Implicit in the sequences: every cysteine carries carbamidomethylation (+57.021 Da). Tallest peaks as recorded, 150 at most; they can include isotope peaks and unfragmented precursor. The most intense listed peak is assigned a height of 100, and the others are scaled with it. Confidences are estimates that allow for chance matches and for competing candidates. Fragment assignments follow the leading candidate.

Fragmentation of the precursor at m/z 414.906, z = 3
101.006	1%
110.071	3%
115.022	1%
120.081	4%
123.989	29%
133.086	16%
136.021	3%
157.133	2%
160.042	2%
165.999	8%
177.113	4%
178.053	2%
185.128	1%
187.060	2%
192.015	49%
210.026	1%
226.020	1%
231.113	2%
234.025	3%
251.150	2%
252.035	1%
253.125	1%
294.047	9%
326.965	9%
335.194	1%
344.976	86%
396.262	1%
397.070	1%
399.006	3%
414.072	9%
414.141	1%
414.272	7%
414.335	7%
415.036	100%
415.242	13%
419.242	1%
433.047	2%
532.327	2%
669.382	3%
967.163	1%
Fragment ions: 110.07 is immonium H | 120.08 is immonium F | 335.19 is y5 2+ | 419.24 is y3 | 532.33 is y4 | 669.38 is y5
Peptide: EFALLHLLMR
Confidence in the match: 0.90
Modified residues: none; Explained intensity: 4%; Cleavages seen: 3 of 9; Neutral mass: 1241.696 Da; Order not fixed by the main ion series: E1-L5, L8-R10

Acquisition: Protease for the digest: trypsin. Mass spectrometer: Orbitrap Fusion. The peak lists were processed by MaxQuant, which moves fragments of known charge to their 1+ m/z.